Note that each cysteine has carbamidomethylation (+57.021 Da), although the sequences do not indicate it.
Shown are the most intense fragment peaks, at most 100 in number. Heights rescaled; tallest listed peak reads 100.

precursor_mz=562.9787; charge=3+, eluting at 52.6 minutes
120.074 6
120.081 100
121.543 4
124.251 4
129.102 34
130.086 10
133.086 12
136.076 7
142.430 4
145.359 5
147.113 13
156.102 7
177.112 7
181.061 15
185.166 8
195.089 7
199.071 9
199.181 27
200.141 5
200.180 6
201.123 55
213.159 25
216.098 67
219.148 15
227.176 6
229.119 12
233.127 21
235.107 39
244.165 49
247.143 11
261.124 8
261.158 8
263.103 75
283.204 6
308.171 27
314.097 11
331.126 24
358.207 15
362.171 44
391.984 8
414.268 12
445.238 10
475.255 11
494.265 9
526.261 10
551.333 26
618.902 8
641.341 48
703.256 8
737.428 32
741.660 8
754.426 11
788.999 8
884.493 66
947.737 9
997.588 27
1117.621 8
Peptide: SQDFVLIFSVHGLPK
Estimated confidence: 99%
Calculated monoisotopic mass: 1685.9141 Da; Precursor mass error: +0.1 ppm; Share of listed intensity explained: 50%; Observed mass: 1685.914 Da
Fragment ions: immonium F = 120.08; y1-18 = 129.10; y1-17 = 130.09; y1 = 147.11; b2-17 = 199.07; b2 = 216.10; y2 = 244.17; int(HGL) = 308.17; b3-17 = 314.10; b3 = 331.13; int(DFV) = 362.17; y4 = 414.27; int(DFVL) = 475.26; y5 = 551.33; y7 = 737.43; y8 = 884.49; y9 = 997.59

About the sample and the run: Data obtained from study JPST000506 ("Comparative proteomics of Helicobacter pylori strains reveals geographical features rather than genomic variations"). The sample: organism: Helicobacter pylori. Digest: trypsin.